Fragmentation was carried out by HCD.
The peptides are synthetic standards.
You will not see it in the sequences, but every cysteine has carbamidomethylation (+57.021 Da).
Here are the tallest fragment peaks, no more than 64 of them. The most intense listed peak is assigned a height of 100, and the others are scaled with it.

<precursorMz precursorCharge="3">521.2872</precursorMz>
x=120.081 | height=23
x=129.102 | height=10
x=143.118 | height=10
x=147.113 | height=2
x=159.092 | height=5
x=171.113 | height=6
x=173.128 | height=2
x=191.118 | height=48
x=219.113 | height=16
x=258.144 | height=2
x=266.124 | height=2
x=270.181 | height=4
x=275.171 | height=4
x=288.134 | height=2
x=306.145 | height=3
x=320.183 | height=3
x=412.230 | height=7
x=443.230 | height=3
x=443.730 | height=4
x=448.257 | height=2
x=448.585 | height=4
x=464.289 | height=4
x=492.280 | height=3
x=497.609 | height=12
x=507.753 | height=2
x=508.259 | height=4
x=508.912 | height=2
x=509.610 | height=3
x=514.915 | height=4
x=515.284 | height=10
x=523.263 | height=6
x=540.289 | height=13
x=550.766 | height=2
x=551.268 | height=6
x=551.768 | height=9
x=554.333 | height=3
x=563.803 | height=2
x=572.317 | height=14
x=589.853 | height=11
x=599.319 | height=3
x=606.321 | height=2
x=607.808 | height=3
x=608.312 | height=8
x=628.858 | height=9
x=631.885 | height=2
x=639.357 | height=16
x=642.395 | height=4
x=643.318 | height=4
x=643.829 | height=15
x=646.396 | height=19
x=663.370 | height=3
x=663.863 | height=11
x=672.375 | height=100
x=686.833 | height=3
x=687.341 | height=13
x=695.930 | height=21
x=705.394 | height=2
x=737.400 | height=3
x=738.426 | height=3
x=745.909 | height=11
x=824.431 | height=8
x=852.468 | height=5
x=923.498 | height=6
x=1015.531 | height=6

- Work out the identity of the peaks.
  y1+ +K (147.113), y2+ +Q (275.171), y3+ +H (412.230), y4+ +Q (540.289), y5+ +V (639.357), y5++ (320.183), y6+ +V (738.426), y7+ +N (852.468), y8+ +Y (1015.531), y9++ +K (572.317), y10++ +L (628.858), y11++ +S (672.375), y11+++ (448.585), y12++ +F (745.909), y12+++ (497.609), b2+ +AF (219.113), b3+ +S (306.145), b7+ (824.431), b8+ +V (923.498), y1-H2O+ (129.102), y2-NH3+ (258.144), y4-NH3+ (523.263), y9-NH3++ (563.803), y11-H2O++ (663.370), y11-NH3++ (663.863), y12-NH3++ (737.400), b3-H2O+ (288.134), a2+ (191.118), precursor-H2O+++ (515.284), QH internal (266.124), SLKY internal (492.280), F immonium (120.081)

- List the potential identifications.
  #1 AFSLKYNVVQHQK, 99%